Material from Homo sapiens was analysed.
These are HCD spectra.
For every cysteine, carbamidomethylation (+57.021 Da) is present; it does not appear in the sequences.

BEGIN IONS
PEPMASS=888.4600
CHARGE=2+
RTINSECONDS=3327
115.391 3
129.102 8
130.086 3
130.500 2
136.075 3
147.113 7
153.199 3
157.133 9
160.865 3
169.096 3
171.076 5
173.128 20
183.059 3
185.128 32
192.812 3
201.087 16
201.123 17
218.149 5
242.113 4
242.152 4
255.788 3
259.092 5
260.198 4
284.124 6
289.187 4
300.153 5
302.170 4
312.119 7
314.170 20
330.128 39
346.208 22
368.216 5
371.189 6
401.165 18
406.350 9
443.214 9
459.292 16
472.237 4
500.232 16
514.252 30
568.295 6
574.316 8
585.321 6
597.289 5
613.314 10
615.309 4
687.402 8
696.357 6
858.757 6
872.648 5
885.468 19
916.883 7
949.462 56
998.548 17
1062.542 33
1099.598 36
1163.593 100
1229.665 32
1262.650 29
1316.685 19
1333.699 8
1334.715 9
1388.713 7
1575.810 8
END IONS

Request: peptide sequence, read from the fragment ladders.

The neutral mass of the precursor (m/z 888.4600, 2+) is 1774.905 Da.

y-ion ladder, read starting at the C-terminus, from H2O plus a proton (19.018):
y1 147.113: +128.095 = K
y2 218.149: +71.036 = A
y3 289.187: +71.038 = A
y4 346.208: +57.021 = G
y5 459.292: +113.084 = L/I
y6 574.316: +115.024 = D
y7 687.402: +113.086 = L/I
y9 949.462: +262.060 = possibly D + M(+15.99) (order not shown)
y10 1062.542: +113.080 = L/I
y11 1163.593: +101.051 = T
y12 1262.650: +99.057 = V
y13 1333.699: +71.049 = A
From the final y ion to the whole peptide (MH+): 442.21 = a gap, not read here

For the b series, read from the N-terminus and start from a proton (1.007):
b2 185.128: +184.121 = possibly A + L/I (order not shown)
b3 314.170: +129.042 = E
b4 443.214: +129.044 = E
b5 514.252: +71.038 = A
b6 613.314: +99.062 = V

These singly charged ions give only part of the sequence: [184.121]EEAVTL[262.060]LDLGAAK. L is written for L/I.

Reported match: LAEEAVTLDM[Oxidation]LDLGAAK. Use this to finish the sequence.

184.121: LA, 184.121 by calculation
262.060: DM[Oxidation], 262.062 by calculation
Calculated mass 1774.902 Da; observed 1774.905 Da.

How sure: firm
Peak identities: 1163.593 is y11 | 949.462 is y9 | 330.128 is AEE internal | 1099.598 is y11-CH4SO | 1062.542 is y10 | 185.128 is b2 | 514.252 is b5 | 1262.650 is y12 | 346.208 is y4 | 314.170 is b3 | 1316.685 is y13-NH3 | 885.468 is y9-CH4SO | 401.165 is AEEA internal | 201.123 is y2-NH3 | 998.548 is y10-CH4SO | 459.292 is y5 | 201.087 is AE internal | 613.314 is b6 | 157.133 is a2 | 443.214 is b4 | 574.316 is y6 | 1333.699 is y13 | 687.402 is y7 | 129.102 is y1-H2O | 312.119 is AEE-H2O internal | 147.113 is y1 | 585.321 is a6 | 696.357 is b7-H2O | 218.149 is y2 | 300.153 is EAV internal | 259.092 is EE internal | 289.187 is y3 | 130.086 is y1-NH3